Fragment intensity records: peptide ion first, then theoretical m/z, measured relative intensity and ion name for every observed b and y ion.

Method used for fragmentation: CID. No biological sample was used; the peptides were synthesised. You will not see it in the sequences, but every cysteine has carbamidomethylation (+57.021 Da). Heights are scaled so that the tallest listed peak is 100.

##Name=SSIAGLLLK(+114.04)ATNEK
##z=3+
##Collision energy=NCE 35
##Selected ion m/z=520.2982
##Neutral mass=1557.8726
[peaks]
[917.505,1] (y7+), [804.421,5] (y6+), [755.466,1] (b8+), [736.428,8] (y13++), [706.891,1] (b13++), [692.912,84] (y12++),
[642.382,3] (b7+), [636.370,100] (y11++), [600.851,50] (y10++), [585.348,1] (b11++), [572.340,2] (y9++), [562.283,15] (y5+),
[534.824,1] (b10++), [529.298,2] (b6+), [499.306,4] (b9++), [491.246,8] (y4+), [459.256,9] (y7++), [402.714,18] (y6++),
[390.198,4] (y3+), [359.193,5] (b4+), [288.155,4] (b3+), [276.155,2] (y2+), [246.127,1] (y4++), [175.071,8] (b2+)
//

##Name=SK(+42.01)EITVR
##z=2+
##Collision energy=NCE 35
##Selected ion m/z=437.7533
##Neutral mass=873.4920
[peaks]
[700.388,1] (b6+), [617.362,100] (y5+), [601.319,2] (b5+), [500.271,9] (b4+), [488.319,27] (y4+), [394.237,8] (y6++),
[387.187,22] (b3+), [375.235,23] (y3+), [350.697,1] (b6++), [274.187,6] (y2+), [258.145,40] (b2+), [175.119,4] (y1+)
//

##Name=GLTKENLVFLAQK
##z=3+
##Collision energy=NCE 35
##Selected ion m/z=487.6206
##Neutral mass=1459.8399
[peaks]
[1002.562,2] (b9+), [855.493,12] (b8+), [818.513,1] (y7+), [756.425,13] (b7+), [705.429,19] (y6+), [702.417,1] (y12++),
[657.874,8] (b12++), [645.874,50] (y11++), [643.341,6] (b6+), [606.361,100] (y5+), [595.351,12] (y10++), [593.845,5] (b11++),
[558.327,20] (b10++), [531.303,1] (y9++), [529.298,2] (b5+), [501.785,10] (b9++), [466.782,7] (y8++), [459.293,47] (y4+),
[428.250,60] (b8++), [409.760,11] (y7++), [400.255,2] (b4+), [378.716,14] (b7++), [353.218,17] (y6++), [346.208,36] (y3+),
[322.174,2] (b6++), [303.684,41] (y5++), [275.171,4] (y2+), [272.160,3] (b3+), [230.150,6] (y4++), [200.631,4] (b4++),
[171.113,9] (b2+), [147.113,5] (y1+)
//

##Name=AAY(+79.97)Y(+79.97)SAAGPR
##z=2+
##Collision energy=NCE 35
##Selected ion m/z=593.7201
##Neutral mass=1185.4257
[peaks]
[1044.359,31] (y8+), [1012.321,3] (b9+), [915.269,10] (b8+), [858.247,27] (b7+), [801.329,36] (y7+), [787.210,15] (b6+),
[716.173,13] (b5+), [629.141,15] (b4+), [558.299,100] (y6+), [522.683,96] (y8++), [471.267,24] (y5+), [401.168,4] (y7++),
[400.230,40] (y4+), [386.111,29] (b3+), [329.193,73] (y3+), [272.172,13] (y2+), [175.119,4] (y1+)
//

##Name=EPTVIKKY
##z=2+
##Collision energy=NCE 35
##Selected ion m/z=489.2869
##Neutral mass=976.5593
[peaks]
[796.493,20] (b7+), [551.355,40] (y4+), [438.271,40] (y3+), [424.766,100] (y7++), [398.750,40] (b7++), [376.239,20] (y6++),
[310.176,40] (y2+), [182.081,40] (y1+)
//

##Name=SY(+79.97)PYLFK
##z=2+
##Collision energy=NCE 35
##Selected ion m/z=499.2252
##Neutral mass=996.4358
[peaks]
[851.338,1] (b6+), [704.269,2] (b5+), [667.381,100] (y5+), [591.185,2] (b4+), [570.329,1] (y4+), [455.709,2] (y6++),
[407.265,3] (y3+), [331.069,51] (b2+), [294.181,4] (y2+)
//

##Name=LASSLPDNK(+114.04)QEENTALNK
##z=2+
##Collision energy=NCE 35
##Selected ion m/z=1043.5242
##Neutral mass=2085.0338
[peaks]
[1825.893,7] (b16+), [1712.809,5] (b15+), [1641.771,4] (b14+), [1614.772,77] (y13+), [1540.724,4] (b13+), [1517.719,4] (y12+),
[1426.681,4] (b12+), [1402.692,15] (y11+), [1297.638,4] (b11+), [1288.649,7] (y10+), [1168.596,4] (b10+), [1046.511,2] (y9+),
[986.982,10] (y17++), [970.471,3] (b17++), [951.464,18] (y16++), [918.453,12] (y8+), [907.948,11] (y15++), [864.432,20] (y14++),
[856.908,2] (b15++), [807.890,100] (y13++), [798.399,7] (b8+), [789.410,9] (y7+), [770.866,1] (b13++), [759.363,1] (y12++),
[701.850,3] (y11++), [684.356,2] (b7+), [660.367,9] (y6+), [569.329,4] (b6+), [546.325,4] (y5+), [472.277,8] (b5+),
[445.277,6] (y4+), [374.240,5] (y3+), [359.193,2] (b4+)
//

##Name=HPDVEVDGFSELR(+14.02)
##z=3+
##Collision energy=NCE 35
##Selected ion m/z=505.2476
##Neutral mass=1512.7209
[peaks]
[996.442,3] (b9+), [849.374,19] (b8+), [837.410,3] (y7+), [792.352,12] (b7+), [722.383,8] (y6+), [677.325,13] (b6+),
[665.362,17] (y5+), [663.304,12] (b12++), [640.312,4] (y11++), [606.762,9] (b11++), [582.798,2] (y10++), [578.257,18] (b5+),
[542.241,25] (b10++), [533.264,17] (y9++), [518.293,100] (y4+), [498.725,85] (b9++), [468.743,18] (y8++), [449.214,14] (b4+),
[431.261,34] (y3+), [425.190,17] (b8++), [419.209,19] (y7++), [396.680,13] (b7++), [361.695,10] (y6++), [350.146,4] (b3+),
[339.166,12] (b6++), [333.184,14] (y5++), [302.219,19] (y2+), [289.632,3] (b5++), [259.650,11] (y4++), [235.119,3] (b2+),
[225.111,1] (b4++), [189.135,8] (y1+), [175.577,2] (b3++)
//

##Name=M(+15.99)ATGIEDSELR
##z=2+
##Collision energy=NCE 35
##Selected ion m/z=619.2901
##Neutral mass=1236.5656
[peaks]
[1090.537,6] (y10+), [1063.461,6] (b10+), [1019.500,64] (y9+), [950.377,8] (b9+), [918.453,75] (y8+), [861.431,19] (y7+),
[748.347,100] (y6+), [734.303,14] (b7+), [510.254,17] (y9++), [504.278,28] (y4+), [490.233,28] (b5+), [417.246,6] (y3+),
[377.149,6] (b4+), [320.127,11] (b3+), [288.203,17] (y2+), [219.080,28] (b2+)
//

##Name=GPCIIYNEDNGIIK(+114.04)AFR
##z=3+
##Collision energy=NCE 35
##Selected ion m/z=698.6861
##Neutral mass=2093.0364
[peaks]
[1459.689,2] (b13+), [1346.604,5] (b12+), [1276.664,2] (y10+), [1233.521,13] (b11+), [1176.499,2] (b10+), [1147.622,6] (y9+),
[1062.456,7] (b9+), [1032.595,12] (y8+), [1019.015,2] (y16++), [970.488,33] (y15++), [960.470,4] (b16++), [947.429,6] (b8+),
[918.552,14] (y7+), [890.473,40] (y14++), [886.935,7] (b15++), [861.531,12] (y6+), [851.417,5] (b14++), [833.931,96] (y13++),
[818.387,6] (b7+), [777.389,100] (y12++), [748.446,100] (y5+), [704.344,11] (b6+), [638.836,12] (y10++), [635.362,61] (y4+),
[574.315,20] (y9++), [541.280,39] (b5+), [516.801,13] (y8++), [459.780,6] (y7++), [431.269,5] (y6++), [428.196,26] (b4+),
[393.224,39] (y3+), [374.727,16] (y5++), [322.187,14] (y2+), [318.185,4] (y4++), [315.112,31] (b3+), [197.116,14] (y3++)
//

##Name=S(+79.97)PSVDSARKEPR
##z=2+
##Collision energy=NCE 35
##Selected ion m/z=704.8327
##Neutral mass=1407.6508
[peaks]
[1137.494,4] (b10+), [958.506,1] (y8+), [843.480,8] (y7+), [685.410,3] (y5+), [621.333,100] (y11++), [617.777,1] (b11++),
[572.807,64] (y10++), [569.250,2] (b10++), [566.186,4] (b5+), [529.309,3] (y4+), [479.757,2] (y8++), [422.243,7] (y7++),
[401.214,2] (y3+), [272.172,24] (y2+)
//

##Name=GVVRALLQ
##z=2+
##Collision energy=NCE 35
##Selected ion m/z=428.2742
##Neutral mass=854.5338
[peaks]
[709.472,100] (b7+), [699.451,17] (y6+), [600.383,8] (y5+), [596.388,73] (b6+), [483.304,6] (b5+), [444.282,4] (y4+),
[412.267,7] (b4+), [399.763,3] (y7++), [373.245,3] (y3+), [355.240,5] (b7++), [350.229,7] (y6++), [298.698,2] (b6++),
[260.160,61] (y2+), [256.166,2] (b3+), [242.156,4] (b5++), [157.097,4] (b2+), [147.076,34] (y1+)
//